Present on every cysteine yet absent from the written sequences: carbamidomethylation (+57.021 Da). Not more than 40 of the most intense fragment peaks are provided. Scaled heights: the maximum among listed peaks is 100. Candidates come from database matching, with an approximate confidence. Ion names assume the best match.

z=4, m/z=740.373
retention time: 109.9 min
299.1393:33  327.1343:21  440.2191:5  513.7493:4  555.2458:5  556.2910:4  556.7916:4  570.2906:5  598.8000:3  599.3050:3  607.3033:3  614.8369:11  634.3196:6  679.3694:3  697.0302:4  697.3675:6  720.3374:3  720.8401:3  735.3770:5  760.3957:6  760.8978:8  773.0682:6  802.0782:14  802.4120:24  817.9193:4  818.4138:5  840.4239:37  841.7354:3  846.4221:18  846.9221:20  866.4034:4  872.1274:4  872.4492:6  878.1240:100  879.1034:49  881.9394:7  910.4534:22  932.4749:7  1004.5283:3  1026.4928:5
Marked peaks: 614.8369 is y10++; 760.3957 is y12++ +YQ; 817.9193 is y13++ +D; 846.4221 is y14++ +G; 881.9394 is y15++ +A; 910.4534 is y16++ +G; 607.3033 is y16+++; 697.0302 is y18+++ +RI; 735.3770 is y19+++ +D; 773.0682 is y20+++ +L; 802.0782 is y21+++ +S; 840.4239 is y22+++ +D; 878.1240 is y23+++ +L; 932.4749 is y24+++ +Y; 327.1343 is b2 +YY; 440.2191 is b3 +L; 555.2458 is b4 +D; 1026.4928 is b8; 513.7493 is b8++; 570.2906 is b9++ +I; 598.8000 is b10++ +G; 634.3196 is b11++ +A; 720.3374 is b13++ +GD; 299.1393 is a2; 599.3050 is b10++ isotope; 697.3675 is y18+++ isotope; 720.8401 is b13++ isotope; 760.8978 is y12++ isotope; 802.4120 is y21+++ isotope; 818.4138 is y13++ isotope; 846.9221 is y14++ isotope
Top hit: YYLDSLDRIGAGDYQPTEQDILRTR
Probability correct: 0.99
PTMs: none; Backbone bonds with an ion: 14 of 24; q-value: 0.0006; Residues whose order the peaks leave open: Y14-Q15, P16-R25

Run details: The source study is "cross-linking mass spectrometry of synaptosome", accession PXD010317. The analysed material came from Mus musculus. Recorded for this sample: run type: fraction series; strain: C57BL/6; material: cerebellum; extract: synaptosome fraction; treatment: DSSO cross-linking; fraction: SCX fraction 17. Protein cleavage by trypsin. Setup: LTQ Orbitrap Elite, CID.